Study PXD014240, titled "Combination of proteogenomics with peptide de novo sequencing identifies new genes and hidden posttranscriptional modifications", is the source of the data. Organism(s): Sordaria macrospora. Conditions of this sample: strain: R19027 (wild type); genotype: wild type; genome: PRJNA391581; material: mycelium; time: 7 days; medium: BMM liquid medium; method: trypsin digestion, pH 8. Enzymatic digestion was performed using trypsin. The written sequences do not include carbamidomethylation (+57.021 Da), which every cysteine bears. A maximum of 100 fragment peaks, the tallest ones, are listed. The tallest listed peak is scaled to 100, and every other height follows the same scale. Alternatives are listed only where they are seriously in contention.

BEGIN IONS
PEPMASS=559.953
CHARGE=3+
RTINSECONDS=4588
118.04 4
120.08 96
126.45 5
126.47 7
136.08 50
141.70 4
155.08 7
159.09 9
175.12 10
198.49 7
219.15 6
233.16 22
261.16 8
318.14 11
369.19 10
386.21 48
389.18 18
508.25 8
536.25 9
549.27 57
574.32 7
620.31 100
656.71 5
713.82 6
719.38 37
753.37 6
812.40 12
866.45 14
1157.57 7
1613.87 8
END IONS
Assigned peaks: imm F at 120.08 | imm Y at 136.08 | int PG at 155.08 | y1 at 175.12 | a2 at 233.16 | b2 at 261.16 | int YPG at 318.14 | y3-NH3 at 369.19 | y3 at 386.21 | int PGYA at 389.18 | int PGYAF at 536.25 | y4 at 549.27 | y5 at 620.31 | y6 at 719.38 | b7 at 812.40 | y7 at 866.45 | y10 at 1157.57
Sequences that fit:
#1 FIYPGYAFVAYPNR (99%)
Modified residues: none
Theoretical neutral mass: 1676.8351 Da
Matched intensity: 86%
Bonds covered: 8 of 13
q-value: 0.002
Species: Sordaria macrospora
Observed mass: 1676.837 Da
Specificity: one end was not made by the enzyme